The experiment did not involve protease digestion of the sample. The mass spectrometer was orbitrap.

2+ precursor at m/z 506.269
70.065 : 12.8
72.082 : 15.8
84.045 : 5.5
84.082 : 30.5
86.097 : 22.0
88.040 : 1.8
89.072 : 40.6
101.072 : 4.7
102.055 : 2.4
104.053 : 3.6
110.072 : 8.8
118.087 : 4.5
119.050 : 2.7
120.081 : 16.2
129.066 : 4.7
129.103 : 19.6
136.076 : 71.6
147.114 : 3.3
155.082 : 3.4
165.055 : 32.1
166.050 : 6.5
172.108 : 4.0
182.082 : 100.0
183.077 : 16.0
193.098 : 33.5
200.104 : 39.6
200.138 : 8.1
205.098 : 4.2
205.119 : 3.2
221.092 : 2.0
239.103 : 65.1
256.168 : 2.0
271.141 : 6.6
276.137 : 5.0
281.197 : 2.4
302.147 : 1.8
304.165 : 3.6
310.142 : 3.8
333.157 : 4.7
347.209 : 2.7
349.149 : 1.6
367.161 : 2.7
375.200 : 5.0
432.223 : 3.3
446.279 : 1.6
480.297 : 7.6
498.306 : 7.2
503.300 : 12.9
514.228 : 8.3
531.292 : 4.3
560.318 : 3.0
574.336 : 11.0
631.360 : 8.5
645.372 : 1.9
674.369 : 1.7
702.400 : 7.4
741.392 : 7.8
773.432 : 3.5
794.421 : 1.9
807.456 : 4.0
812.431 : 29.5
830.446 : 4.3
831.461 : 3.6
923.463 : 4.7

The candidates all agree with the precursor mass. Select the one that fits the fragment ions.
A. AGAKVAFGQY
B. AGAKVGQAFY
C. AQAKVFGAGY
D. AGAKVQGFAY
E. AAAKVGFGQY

C
Count of matched b and y ions: 11 for A, 5 for B, 14 for C, 5 for D and 8 for E.

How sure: very high
Assigned peaks:
72.082 imm V
84.045 imm Q-NH3
84.082 imm K-NH3
101.072 imm Q
120.081 imm F
129.066 int GA
136.076 imm Y
172.108 a2+
182.082 y1+
183.077 b2-NH3+
200.104 b2+
200.138 int AK
205.098 int FG
221.092 y2-H2O+
239.103 y2+
271.141 b3+
276.137 int FGA
304.165 int VFG
310.142 y3+
333.157 int FGAG
349.149 y4-H2O+
367.161 y4+
446.279 int AKVF
480.297 b5-H2O+
498.306 b5+
514.228 y5+
645.372 b6+
702.400 b7+
741.392 y7+
773.432 b8+
812.431 y8+
830.446 b9+
923.463 y9-NH3+